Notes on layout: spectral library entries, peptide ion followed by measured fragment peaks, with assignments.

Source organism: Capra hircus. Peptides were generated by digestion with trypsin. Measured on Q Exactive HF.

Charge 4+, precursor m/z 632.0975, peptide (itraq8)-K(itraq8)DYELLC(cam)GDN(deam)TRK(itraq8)
110.071 127
131.090 79
133.043 56 immonium C(cam)
136.076 124 immonium Y
139.087 54
141.093 71
141.103 59
143.104 50
145.101 104
147.108 136
149.117 56
159.104 84
163.112 91
165.118 66
175.119 53
201.183 326
203.183 203
205.191 124
219.193 176
221.195 128
223.201 59
276.167 168
305.209 111 cleaved tag
354.234 65
354.735 999 y3++
369.259 86 b1++
404.261 106
412.250 129 y4++
426.270 52
426.770 372 b2++
451.315 156 y1
548.343 54
558.827 86
566.366 51
572.323 52
572.823 262 b4++
615.368 56
629.367 140 b5++
708.462 123 y3
909.455 53 b10++
Reliability: 0.99

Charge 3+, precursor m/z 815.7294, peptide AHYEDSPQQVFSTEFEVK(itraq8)
101.071 423 immonium Q
110.071 407 immonium H
136.076 133 immonium Y
147.109 254
171.077 263
183.113 133
192.077 169
201.183 397
203.184 310
205.191 149
209.104 650 b2
219.194 326
221.194 314
226.119 484 int. PQ
227.407 188
227.439 224
300.128 135
305.209 132
337.151 165
354.179 201 int. PQQ
372.168 270 b3
409.179 188
419.253 222
451.315 838 y1
464.695 150 b8++
501.214 155 b4
528.725 160 b9++
550.385 405 y2
570.303 187
616.237 232 b5
641.334 232
679.419 199 y3
685.256 373 b6-H2O
703.269 999 b6
811.446 200
826.500 218 y4
928.387 276 b8
1056.448 283 b9
1155.499 156 b10
1191.648 374
Reliability: 0.99

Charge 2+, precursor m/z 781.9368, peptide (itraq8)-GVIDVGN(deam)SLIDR
112.087 90 immonium R-NH3
139.087 66
141.093 67
145.100 81
147.109 109
158.092 120 y1-NH3
175.119 999 y1
201.125 74 int. SL
201.182 284
203.184 201
205.191 123
219.192 130
221.195 102
227.423 123
229.119 75 int. ID
273.119 152 y2-NH3
290.146 71 y2
305.209 54
362.230 634 b1
386.205 88 y3-NH3
433.304 298 a2
461.297 372 b2
574.381 91 b3
591.846 60
603.346 879 y5
605.841 77
641.364 73
689.410 359 b4
775.394 127 y7
788.479 76 b5
874.461 649 y8
960.525 80 b7
989.488 241 y9
1047.565 77 b8
1102.575 223 y10
1201.641 86 y11
1258.665 822
1402.745 59
1416.755 59
1420.773 97
Reliability: 0.99